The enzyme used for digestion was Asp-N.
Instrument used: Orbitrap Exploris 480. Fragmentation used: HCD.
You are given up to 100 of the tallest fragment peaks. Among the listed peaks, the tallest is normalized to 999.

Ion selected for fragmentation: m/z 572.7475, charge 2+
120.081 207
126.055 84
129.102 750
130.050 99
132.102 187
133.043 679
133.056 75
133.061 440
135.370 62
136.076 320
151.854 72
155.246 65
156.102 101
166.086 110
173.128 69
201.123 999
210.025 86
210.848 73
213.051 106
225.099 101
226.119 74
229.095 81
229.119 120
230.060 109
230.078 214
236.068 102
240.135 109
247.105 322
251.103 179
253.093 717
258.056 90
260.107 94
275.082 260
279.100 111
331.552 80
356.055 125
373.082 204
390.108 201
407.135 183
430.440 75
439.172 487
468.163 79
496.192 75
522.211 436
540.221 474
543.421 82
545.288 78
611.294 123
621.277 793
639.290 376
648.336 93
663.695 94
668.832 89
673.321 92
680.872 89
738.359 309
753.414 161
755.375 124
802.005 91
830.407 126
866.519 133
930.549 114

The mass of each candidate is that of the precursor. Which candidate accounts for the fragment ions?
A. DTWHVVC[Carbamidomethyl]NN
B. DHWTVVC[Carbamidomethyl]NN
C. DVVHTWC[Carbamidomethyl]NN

Chosen: B (DHWTVVC[Carbamidomethyl]NN).

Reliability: 99%
What each peak is: 133.061: y1 | 247.105: y2 | 407.135: y3 | 253.093: b2 | 439.172: b3 | 540.221: b4 | 639.290: b5 | 738.359: b6 | 229.095: y2-18 | 230.078: y2-17 | 390.108: y3-17 | 522.211: b4-18 | 621.277: b5-18 | 225.099: a2 | 611.294: a5 | 133.043: imm C(cam)